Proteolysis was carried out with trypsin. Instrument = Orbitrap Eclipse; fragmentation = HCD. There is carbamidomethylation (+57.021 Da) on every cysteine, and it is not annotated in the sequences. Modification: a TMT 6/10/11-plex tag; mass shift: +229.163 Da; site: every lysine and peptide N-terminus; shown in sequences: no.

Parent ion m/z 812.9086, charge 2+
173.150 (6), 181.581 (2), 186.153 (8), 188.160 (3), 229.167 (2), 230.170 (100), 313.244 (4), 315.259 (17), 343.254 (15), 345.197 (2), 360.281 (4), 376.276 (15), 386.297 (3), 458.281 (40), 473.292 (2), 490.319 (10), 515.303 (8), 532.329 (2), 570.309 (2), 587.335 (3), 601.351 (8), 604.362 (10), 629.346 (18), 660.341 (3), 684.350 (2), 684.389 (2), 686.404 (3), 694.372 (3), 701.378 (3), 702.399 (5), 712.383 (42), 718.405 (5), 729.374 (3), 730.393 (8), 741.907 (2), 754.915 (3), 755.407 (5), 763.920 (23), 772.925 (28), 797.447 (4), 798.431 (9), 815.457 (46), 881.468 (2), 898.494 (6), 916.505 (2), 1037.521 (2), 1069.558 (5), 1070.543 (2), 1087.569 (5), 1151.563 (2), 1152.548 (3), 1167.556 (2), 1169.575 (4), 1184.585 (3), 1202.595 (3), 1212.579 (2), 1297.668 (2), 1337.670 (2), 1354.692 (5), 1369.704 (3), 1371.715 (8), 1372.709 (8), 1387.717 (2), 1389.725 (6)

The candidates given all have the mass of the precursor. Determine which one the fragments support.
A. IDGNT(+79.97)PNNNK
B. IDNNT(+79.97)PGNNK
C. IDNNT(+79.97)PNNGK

Selected: A, IDGNT(+79.97)PNNNK. The b and y ion matches total 9 for A, 6 for B and 4 for C.

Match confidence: confident
Fragment matches:
| m/z | ion |
|---|---|
| 230.170 | tag ion |
| 315.259 | a(1)+ |
| 343.254 | b(1)+ |
| 376.276 | y(1)+ |
| 458.281 | b(2)+ |
| 473.292 | y(2)-NH3+ |
| 490.319 | y(2)+ |
| 515.303 | b(3)+ |
| 587.335 | y(3)-NH3+ |
| 601.351 | a(4)+ |
| 604.362 | y(3)+ |
| 629.346 | b(4)+ |
| 701.378 | y(4)-NH3+ |
| 712.383 | b(5)-H3PO4+ |
| 718.405 | y(4)+ |
| 763.920 | precursor-H3PO4++ |
| 798.431 | y(5)-NH3+ |
| 815.457 | y(5)+ |
| 898.494 | y(6)-H3PO4+ |
| 1037.521 | b(8)-H3PO4+ |
| 1069.558 | y(8)-H3PO4+ |
| 1151.563 | b(9)-H3PO4+ |
| 1184.585 | y(9)-H3PO4+ |